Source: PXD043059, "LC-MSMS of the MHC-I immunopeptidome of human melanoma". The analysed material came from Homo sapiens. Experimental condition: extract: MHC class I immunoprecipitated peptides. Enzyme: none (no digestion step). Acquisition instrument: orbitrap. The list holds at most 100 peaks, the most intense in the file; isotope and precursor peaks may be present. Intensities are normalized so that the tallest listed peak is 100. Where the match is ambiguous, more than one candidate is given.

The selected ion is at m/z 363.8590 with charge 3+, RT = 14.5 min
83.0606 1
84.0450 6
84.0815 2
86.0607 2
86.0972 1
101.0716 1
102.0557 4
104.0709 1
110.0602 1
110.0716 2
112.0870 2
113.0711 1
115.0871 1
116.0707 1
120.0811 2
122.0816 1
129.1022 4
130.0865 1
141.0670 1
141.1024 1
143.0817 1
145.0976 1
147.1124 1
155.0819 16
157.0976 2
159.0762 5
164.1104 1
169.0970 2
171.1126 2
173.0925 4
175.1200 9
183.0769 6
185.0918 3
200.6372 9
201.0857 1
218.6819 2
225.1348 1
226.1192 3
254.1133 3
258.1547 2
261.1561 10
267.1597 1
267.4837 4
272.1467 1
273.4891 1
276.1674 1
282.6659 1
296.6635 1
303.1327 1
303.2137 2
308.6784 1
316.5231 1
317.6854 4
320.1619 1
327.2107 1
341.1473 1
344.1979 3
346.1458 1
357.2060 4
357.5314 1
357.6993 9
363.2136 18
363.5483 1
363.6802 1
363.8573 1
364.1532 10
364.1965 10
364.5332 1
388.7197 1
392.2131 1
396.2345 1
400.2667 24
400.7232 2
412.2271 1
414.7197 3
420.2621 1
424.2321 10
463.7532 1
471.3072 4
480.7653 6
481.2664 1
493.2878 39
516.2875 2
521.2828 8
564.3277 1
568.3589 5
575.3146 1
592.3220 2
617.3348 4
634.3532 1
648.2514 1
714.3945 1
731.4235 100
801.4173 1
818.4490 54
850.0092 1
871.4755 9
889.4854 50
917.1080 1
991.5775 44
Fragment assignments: 175.1200 is y1 +R, 276.1674 is y2 +T, 267.1597 is y4^2 +TR, 634.3532 is y5 +T, 317.6854 is y5^2, 731.4235 is y6 +P, 818.4490 is y7 +S, 273.4891 is y7^3, 889.4854 is y8 +A, 480.7653 is y9^2 +A, 201.0857 is b2 +EA, 258.1547 is y2-H2O, 516.2875 is y4-NH3, 617.3348 is y5-NH3, 308.6784 is y5-H2O^2, 714.3945 is y6-NH3, 357.2060 is y6-H2O^2, 357.6993 is y6-NH3^2, 801.4173 is y7-NH3, 400.7232 is y7-H2O^2, 871.4755 is y8-H2O, 183.0769 is b2-H2O, 254.1133 is b3-H2O, 341.1473 is b4-H2O, 102.0557 is a1, 173.0925 is a2, 363.8573 is precursor^3, 115.0871 is internal AA-CO, 141.0670 is internal AS-H2O, 143.0817 is internal AA, 157.0976 is internal SP-CO, 159.0762 is internal AS, 185.0918 is internal SP, 84.0450 is immonium E-H2O, 112.0870 is immonium R-NH3, 481.2664 is y9^2+i
Interpretation: EAASPTTRTR [very strong]
Calculated mass: 1088.5574 Da
Error: -2.1 ppm
Intensity explained: 52%
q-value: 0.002
Protein match: Zinc finger C3HC-type protein 1 (ZC3HC1, Q86WB0)
Residues: 367-376
Taxon: Homo sapiens
Observed mass: 1088.555 Da
Residues the ladder does not order: T7-R8